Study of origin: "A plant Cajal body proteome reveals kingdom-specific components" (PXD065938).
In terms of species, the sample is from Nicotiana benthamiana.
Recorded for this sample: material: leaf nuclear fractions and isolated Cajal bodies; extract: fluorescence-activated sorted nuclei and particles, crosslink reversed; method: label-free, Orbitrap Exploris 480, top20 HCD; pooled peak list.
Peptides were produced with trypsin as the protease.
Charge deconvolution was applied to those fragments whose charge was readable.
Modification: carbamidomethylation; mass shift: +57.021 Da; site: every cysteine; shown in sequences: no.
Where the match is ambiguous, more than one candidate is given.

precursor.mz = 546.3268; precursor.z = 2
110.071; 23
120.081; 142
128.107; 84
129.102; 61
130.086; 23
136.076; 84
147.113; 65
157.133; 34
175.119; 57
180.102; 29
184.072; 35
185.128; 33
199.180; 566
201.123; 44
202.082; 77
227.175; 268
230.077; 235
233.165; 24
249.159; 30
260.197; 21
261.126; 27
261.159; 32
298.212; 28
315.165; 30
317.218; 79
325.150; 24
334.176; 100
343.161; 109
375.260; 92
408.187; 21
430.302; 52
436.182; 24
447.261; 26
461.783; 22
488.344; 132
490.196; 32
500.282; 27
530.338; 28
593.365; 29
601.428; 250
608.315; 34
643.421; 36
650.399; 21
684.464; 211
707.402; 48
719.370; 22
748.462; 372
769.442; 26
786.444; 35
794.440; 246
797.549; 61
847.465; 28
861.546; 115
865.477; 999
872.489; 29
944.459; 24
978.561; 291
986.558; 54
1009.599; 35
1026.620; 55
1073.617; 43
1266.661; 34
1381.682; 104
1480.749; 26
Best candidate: ILASNYLGLK, tentative; or LLASNYLGIK, speculative
The I/L forms fit the peaks equally well.
Precursor neutral mass: 1090.639 Da
Explained peaks (top candidate):
110.071; 23 n/a
120.081; 142 n/a
128.107; 84 n/a
129.102; 61 y1-H2O
130.086; 23 y1-NH3
136.076; 84 Imm-Y
147.113; 65 y1
157.133; 34 int(LA-CO)
175.119; 57 n/a
180.102; 29 n/a
184.072; 35 int(SN-H2O)
185.128; 33 int(LA)
199.180; 566 a2
201.123; 44 n/a
202.082; 77 int(SN)
227.175; 268 b2
230.077; 235 n/a
233.165; 24 n/a
249.159; 30 n/a
260.197; 21 y2
261.126; 27 n/a
261.159; 32 n/a
298.212; 28 b3
315.165; 30 n/a
317.218; 79 y3
325.150; 24 n/a
334.176; 100 int(YLG)
343.161; 109 n/a
375.260; 92 n/a
408.187; 21 n/a
430.302; 52 y4
436.182; 24 int(ASNY)
447.261; 26 int(YLGL)
461.783; 22 n/a
488.344; 132 n/a
490.196; 32 n/a
500.282; 27 n/a
530.338; 28 n/a
593.365; 29 y5
601.428; 250 n/a
608.315; 34 n/a
643.421; 36 n/a
650.399; 21 n/a
684.464; 211 n/a
707.402; 48 y6
719.370; 22 n/a
748.462; 372 n/a
769.442; 26 n/a
786.444; 35 n/a
794.440; 246 y7
797.549; 61 n/a
847.465; 28 y8-H2O
861.546; 115 n/a
865.477; 999 y8
872.489; 29 n/a
944.459; 24 n/a
978.561; 291 y9
986.558; 54 n/a
1009.599; 35 n/a
1026.620; 55 n/a
1073.617; 43 n/a
1266.661; 34 n/a
1381.682; 104 n/a
1480.749; 26 n/a